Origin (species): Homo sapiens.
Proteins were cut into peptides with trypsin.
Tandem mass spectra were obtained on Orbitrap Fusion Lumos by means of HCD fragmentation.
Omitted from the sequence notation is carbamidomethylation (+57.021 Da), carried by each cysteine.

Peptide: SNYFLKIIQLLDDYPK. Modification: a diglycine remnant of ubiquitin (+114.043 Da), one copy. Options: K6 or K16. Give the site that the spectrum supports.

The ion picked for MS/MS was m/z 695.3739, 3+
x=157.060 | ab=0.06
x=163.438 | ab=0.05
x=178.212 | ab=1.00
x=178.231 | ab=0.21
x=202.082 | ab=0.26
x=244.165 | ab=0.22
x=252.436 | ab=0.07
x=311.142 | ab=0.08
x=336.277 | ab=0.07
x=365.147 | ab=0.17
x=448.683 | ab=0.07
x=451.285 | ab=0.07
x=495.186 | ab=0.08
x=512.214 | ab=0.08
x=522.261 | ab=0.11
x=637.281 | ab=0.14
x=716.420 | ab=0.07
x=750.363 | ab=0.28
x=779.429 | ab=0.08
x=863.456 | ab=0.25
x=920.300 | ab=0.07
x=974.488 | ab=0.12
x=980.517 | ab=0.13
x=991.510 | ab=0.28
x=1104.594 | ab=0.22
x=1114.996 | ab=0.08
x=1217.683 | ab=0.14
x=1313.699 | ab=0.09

The position is K6, as in SNYFLK(+114.04)IIQLLDDYPK. Take y6 at 750.363, y7 at 863.456 and y8 at 991.510: this evidence fits K6 and not K16.

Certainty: 0.99
Peak annotations:
202.082  b2
244.165  y2
365.147  b3
495.186  b4-NH3
512.214  b4
522.261  y4
637.281  y5
750.363  y6
863.456  y7
974.488  y8-NH3
980.517  b7
991.510  y8
1104.594  y9
1217.683  y10